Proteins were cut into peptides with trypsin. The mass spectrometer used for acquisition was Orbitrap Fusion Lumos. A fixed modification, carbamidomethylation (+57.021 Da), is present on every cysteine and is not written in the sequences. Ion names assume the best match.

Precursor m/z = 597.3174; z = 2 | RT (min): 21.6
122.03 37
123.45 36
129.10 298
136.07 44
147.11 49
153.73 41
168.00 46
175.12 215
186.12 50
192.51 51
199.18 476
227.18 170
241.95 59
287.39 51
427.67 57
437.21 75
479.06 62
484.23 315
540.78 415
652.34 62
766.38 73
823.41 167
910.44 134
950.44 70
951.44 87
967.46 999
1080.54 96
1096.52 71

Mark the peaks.
y1 at 175.12 | a2 at 199.18 | b2 at 227.18 | y3 at 437.21 | y9++ at 484.23 | y10++ at 540.78 | y5 at 652.34 | y6 at 766.38 | y7 at 823.41 | y8 at 910.44 | y9-NH3 at 950.44 | y9 at 967.46 | y10 at 1080.54

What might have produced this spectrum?
ILGSGNSKFDR (99%)

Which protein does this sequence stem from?
DUF2625 domain-containing protein (Fjoh_4707, A5FAS0), residues 95 to 105.

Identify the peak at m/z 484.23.
The peak at m/z 484.23 belongs to y9++, i.e. the last 9 residues (GSGNSKFDR), charge 2+.

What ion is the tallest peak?
The peak at m/z 967.46 is the ion y9, which here means the last 9 residues (GSGNSKFDR), charge 1+.